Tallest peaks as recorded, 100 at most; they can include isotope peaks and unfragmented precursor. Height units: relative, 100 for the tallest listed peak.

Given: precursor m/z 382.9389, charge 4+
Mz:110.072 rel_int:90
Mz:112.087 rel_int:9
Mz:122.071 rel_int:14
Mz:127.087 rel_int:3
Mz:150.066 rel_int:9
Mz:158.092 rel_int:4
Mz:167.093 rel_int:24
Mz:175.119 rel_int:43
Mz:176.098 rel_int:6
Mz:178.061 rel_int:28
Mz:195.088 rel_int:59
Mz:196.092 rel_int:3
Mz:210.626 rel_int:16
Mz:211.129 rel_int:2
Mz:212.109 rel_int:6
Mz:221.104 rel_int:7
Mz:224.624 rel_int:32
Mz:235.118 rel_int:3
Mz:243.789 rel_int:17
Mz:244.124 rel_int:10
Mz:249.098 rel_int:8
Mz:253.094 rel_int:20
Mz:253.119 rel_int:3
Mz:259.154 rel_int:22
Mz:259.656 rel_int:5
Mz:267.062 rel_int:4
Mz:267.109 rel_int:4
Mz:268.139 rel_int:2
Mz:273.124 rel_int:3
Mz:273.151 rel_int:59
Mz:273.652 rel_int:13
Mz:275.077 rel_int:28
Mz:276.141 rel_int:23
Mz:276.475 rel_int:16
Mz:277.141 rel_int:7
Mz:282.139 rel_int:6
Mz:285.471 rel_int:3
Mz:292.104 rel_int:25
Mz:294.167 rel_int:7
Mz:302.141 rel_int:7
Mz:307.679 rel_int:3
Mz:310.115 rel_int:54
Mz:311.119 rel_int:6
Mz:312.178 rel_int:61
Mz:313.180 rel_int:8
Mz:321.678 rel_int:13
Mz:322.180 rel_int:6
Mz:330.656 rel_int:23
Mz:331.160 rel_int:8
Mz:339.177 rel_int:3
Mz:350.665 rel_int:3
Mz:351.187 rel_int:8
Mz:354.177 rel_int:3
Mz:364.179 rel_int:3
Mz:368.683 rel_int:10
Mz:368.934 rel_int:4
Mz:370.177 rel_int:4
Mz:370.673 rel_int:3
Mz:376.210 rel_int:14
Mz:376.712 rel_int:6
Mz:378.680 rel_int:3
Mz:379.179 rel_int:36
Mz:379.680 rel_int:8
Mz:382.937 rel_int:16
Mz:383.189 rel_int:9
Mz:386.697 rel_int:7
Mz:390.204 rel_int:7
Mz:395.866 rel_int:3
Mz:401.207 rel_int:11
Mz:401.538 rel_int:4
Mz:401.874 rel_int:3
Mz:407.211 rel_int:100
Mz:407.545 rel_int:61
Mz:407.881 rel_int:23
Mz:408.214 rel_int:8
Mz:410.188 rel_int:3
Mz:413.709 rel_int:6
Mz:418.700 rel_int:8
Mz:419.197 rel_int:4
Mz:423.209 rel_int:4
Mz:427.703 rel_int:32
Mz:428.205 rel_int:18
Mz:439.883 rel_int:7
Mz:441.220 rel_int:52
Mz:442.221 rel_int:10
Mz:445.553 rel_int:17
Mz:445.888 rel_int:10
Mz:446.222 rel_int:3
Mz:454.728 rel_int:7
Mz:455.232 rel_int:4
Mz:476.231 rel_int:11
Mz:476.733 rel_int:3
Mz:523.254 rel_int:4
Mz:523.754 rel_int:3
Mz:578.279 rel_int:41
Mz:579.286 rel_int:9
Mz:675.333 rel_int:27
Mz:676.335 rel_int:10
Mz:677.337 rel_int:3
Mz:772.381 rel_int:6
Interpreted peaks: imm(H) at 110.072 | imm(R-NH3) at 112.087 | y1-NH3 at 158.092 | a2 at 167.093 | y1 at 175.119 | b2 at 195.088 | b2 isotope at 196.092 | y3-H2O++ at 212.109 | PH internal at 235.118 | HE-H2O internal at 249.098 | HD internal at 253.094 | b7+++ at 253.119 | HE internal at 267.109 | b8+++ at 285.471 | b3-H2O at 292.104 | y2-H2O at 294.167 | b5++ at 302.141 | b3 at 310.115 | b3 isotope at 311.119 | y2 at 312.178 | y2 isotope at 313.180 | HRG internal at 351.187 | y12++++ at 368.683 | y12++++ isotope at 368.934 | b7-H2O++ at 370.177 | precursor-NH3++++ at 378.680 | b7++ at 379.179 | b7++ isotope at 379.680 | precursor++++ at 382.937 | precursor++++ isotope at 383.189 | y6++ at 386.697 | y10+++ at 407.211 | y10+++ isotope at 407.545 | y10+++ 2nd isotope at 407.881 | y10+++ 3rd isotope at 408.214 | b8-H2O++ at 418.700 | b8-H2O++ isotope at 419.197 | y3-H2O at 423.209 | b8++ at 427.703 | b8++ isotope at 428.205 | y3 at 441.220 | y3 isotope at 442.221 | y11+++ at 445.553 | y11+++ isotope at 445.888 | y11+++ 2nd isotope at 446.222 | y8-H2O++ at 454.728 | y8-H2O++ isotope at 455.232 | b9++ at 476.231 | b9++ isotope at 476.733 | y4 at 578.279 | y4 isotope at 579.286 | y5 at 675.333 | y5 isotope at 676.335 | y5 2nd isotope at 677.337 | y6 at 772.381
Sequence: GHDHRGPPPHEHR (prob. 99%)
Elemental formula: C64H93N27O18; Calculated mass: 1527.7192 Da; Taxon: Homo sapiens

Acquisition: Source species: Homo sapiens. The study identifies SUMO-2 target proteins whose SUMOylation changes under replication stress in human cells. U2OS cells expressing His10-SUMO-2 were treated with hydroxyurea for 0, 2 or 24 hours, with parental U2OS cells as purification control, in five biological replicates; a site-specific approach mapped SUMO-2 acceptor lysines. Protease for the digest: trypsin. Fragmentation was carried out by HCD.